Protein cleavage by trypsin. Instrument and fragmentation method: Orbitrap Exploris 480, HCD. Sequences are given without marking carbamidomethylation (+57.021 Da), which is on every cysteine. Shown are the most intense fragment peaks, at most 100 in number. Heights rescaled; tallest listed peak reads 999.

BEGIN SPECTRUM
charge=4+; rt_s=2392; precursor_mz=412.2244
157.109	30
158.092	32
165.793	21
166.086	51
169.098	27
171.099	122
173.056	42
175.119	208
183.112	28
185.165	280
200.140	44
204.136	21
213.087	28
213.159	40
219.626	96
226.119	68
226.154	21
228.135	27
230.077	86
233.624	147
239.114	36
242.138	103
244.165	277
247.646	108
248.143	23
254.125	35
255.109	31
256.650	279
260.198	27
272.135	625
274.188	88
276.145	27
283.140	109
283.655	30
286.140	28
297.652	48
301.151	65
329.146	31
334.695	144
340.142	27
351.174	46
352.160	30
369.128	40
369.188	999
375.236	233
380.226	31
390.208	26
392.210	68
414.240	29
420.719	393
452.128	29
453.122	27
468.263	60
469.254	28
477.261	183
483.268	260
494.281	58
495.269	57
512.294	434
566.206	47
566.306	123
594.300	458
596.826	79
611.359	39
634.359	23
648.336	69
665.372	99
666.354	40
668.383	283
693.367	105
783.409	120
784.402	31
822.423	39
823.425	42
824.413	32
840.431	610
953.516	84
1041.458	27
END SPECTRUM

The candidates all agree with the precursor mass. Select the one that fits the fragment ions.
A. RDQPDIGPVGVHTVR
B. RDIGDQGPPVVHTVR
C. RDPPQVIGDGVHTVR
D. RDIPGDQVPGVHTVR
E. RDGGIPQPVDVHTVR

Select C (RDPPQVIGDGVHTVR).

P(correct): 99%
Ion assignments:
175.119,y1
274.188,y2
375.236,y3
512.294,y4
256.650,y4(2+)
611.359,y5
668.383,y6
334.695,y6(2+)
783.409,y7
392.210,y7(2+)
840.431,y8
420.719,y8(2+)
953.516,y9
477.261,y9(2+)
272.135,b2
369.188,b3
233.624,b4(2+)
594.300,b5
297.652,b5(2+)
693.367,b6
157.109,y1-H2O
158.092,y1-NH3
494.281,y4-H2O
495.269,y4-NH3
247.646,y4-H2O(2+)
822.423,y8-H2O
254.125,b2-H2O
255.109,b2-NH3
351.174,b3-H2O
352.160,b3-NH3
566.306,a5
665.372,a6
173.056,internal-GD
185.165,internal-VI-CO
200.140,internal-QV-CO
213.087,internal-DP
213.159,internal-VI
226.119,internal-PQ
228.135,internal-QV
230.077,internal-GDG
239.114,internal-HT
286.140,internal-IGD
329.146,internal-GDGV